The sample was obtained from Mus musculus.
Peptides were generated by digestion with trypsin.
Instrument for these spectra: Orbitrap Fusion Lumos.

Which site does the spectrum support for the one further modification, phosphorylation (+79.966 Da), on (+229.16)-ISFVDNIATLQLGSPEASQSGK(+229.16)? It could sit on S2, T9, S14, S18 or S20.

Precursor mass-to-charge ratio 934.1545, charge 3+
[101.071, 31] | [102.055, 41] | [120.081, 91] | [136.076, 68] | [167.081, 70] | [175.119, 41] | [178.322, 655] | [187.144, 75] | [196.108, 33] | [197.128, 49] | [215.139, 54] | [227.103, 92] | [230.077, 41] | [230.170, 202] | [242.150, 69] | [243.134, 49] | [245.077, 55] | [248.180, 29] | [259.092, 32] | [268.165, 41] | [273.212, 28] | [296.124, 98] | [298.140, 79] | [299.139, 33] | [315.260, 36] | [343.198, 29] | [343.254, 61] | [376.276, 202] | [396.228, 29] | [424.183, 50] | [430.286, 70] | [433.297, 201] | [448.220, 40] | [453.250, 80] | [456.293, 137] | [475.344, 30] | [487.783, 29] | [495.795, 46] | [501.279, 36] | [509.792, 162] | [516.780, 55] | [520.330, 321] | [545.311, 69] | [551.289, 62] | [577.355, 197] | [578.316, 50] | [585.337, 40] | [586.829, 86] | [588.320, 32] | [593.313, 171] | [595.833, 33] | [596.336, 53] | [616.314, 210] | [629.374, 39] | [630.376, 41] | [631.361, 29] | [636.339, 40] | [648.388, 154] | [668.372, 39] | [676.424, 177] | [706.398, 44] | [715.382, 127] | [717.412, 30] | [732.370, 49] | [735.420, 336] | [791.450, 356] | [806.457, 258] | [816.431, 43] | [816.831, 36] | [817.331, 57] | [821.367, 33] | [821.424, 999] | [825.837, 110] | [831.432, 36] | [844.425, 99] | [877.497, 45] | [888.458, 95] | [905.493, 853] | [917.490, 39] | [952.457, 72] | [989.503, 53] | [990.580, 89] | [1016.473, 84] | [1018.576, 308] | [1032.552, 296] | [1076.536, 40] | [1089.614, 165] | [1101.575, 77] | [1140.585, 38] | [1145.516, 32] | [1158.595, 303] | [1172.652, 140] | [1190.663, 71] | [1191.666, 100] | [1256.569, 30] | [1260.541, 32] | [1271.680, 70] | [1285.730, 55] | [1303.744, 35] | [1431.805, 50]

Localization to S14 is in line with y5 at 735.420, y6 at 806.457 and y8 at 1032.552; localization to S18 is not. The ions b9 at 1190.663, b10 at 1303.744 and b11 at 1431.805 fit S14 and not T9. With the modification on S14 there is a fit to y3 at 520.330, y5 at 735.420 and y8 at 1032.552; with it on S20 there is not. The location is S14: (+229.16)-ISFVDNIATLQLGS(+79.97)PEASQSGK(+229.16).

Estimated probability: 99%
Fragment matches: 101.071 imm(Q) | 102.055 imm(E) | 120.081 imm(F) | 187.144 internal TL-CO | 197.128 internal TL-H2O | 215.139 internal TL | 227.103 internal PE | 230.077 internal DN | 230.170 whole tag | 242.150 internal LQ | 298.140 internal PEA | 315.260 a1 | 343.198 internal TLQ | 343.254 b1 | 376.276 y1 | 430.286 b2 | 433.297 y2 | 516.780 y8(2+) | 520.330 y3 | 551.289 y9-H3PO4(2+) | 577.355 b3 | 630.376 y4-H2O | 631.361 y4-NH3 | 636.339 y11-H3PO4(2+) | 648.388 y4 | 676.424 b4 | 717.412 y5-H2O | 735.420 y5 | 791.450 b5 | 806.457 y6 | 877.497 a6 | 888.458 b6-NH3 | 905.493 b6 | 917.490 y7-H2O | 990.580 a7 | 1018.576 b7 | 1032.552 y8 | 1089.614 b8 | 1101.575 y9-H3PO4 | 1158.595 y10-H3PO4 | 1172.652 b9-H2O | 1190.663 b9 | 1191.666 b9+i | 1256.569 y10 | 1271.680 y11-H3PO4 | 1285.730 b10-H2O | 1303.744 b10 | 1431.805 b11